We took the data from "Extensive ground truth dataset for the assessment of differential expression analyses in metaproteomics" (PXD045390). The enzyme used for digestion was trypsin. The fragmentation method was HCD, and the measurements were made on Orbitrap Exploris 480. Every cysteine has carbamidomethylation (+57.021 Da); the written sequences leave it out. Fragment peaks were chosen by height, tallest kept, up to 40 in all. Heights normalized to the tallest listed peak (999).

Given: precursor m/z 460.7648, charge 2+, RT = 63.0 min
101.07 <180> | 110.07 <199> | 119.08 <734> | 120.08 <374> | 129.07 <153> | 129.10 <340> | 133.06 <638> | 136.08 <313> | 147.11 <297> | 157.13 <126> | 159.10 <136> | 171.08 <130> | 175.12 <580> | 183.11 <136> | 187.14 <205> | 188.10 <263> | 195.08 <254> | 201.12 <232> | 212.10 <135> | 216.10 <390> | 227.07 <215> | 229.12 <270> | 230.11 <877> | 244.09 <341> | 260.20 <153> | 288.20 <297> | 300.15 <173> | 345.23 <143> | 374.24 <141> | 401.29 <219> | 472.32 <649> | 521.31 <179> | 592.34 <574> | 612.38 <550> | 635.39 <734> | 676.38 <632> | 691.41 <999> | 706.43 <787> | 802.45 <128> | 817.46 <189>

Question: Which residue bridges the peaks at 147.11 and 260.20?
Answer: With a residue mass of 113.08, leucine or isoleucine (L/I) matches the gap of 113.09.

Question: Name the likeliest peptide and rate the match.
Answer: TQVAFNLK
Probability correct: 99%

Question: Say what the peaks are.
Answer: {"101.07": "immonium Q", "120.08": "immonium F", "129.10": "y1-H2O", "147.11": "y1", "212.10": "b2-H2O", "230.11": "b2", "260.20": "y2", "374.24": "y3", "521.31": "y4", "592.34": "y5", "691.41": "y6", "802.45": "y7-NH3"}

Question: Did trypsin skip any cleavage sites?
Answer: No site was missed.

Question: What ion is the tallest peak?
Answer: It is y6 at m/z 691.41: the last 6 residues (VAFNLK), charge 1+.

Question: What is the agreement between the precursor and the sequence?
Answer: The theoretical m/z is 460.7636, which gives an error of +2.5 ppm.